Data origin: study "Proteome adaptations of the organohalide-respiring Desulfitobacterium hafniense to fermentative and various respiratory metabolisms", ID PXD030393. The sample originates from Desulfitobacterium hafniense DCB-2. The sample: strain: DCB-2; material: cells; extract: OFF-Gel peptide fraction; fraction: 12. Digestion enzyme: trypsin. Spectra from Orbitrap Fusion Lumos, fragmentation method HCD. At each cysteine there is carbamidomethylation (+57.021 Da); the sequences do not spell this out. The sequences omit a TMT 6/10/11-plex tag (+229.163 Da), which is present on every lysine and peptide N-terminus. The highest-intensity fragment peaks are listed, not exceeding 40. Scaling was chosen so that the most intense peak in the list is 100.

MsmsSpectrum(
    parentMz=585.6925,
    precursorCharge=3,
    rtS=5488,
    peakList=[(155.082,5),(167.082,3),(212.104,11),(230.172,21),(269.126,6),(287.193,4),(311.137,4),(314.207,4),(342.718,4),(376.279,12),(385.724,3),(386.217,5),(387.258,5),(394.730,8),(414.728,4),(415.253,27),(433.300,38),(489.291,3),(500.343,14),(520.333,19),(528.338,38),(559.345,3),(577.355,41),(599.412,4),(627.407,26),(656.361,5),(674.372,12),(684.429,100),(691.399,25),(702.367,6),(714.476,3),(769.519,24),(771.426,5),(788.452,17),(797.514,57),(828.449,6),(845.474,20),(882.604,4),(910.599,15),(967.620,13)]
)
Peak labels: y1+ +K = 376.279; y2+ +G = 433.300; y3+ +S = 520.333; y4+ +G = 577.355; y5+ +N = 691.399; y6+ +P = 788.452; y6++ = 394.730; y7+ +G = 845.474; b1+ +G = 287.193; b2+ +Q = 415.253; b3+ +I = 528.338; b4+ +V = 627.407; b5+ +G = 684.429; b6+ +L = 797.514; b7+ +L = 910.599; b8+ +G = 967.620; y4-H2O+ = 559.345; y5-NH3+ = 674.372; y6-NH3+ = 771.426; y6-H2O++ = 385.724; y6-NH3++ = 386.217; y7-NH3+ = 828.449; y7-NH3++ = 414.728; a2+ = 387.258; a3+ = 500.343; a4+ = 599.412; a6+ = 769.519; a7+ = 882.604; internal GP = 155.082; internal PN = 212.104; internal GPN = 269.126; tag ion = 230.172
ID: GQIVGLLGPNGSGK, 0.99
Mods: only the fixed ones
Protein: ABC transporter related (Dhaf_2548, B8FV66)
Location: 30-43
Organism: Desulfitobacterium hafniense
Residues the ladder does not order: none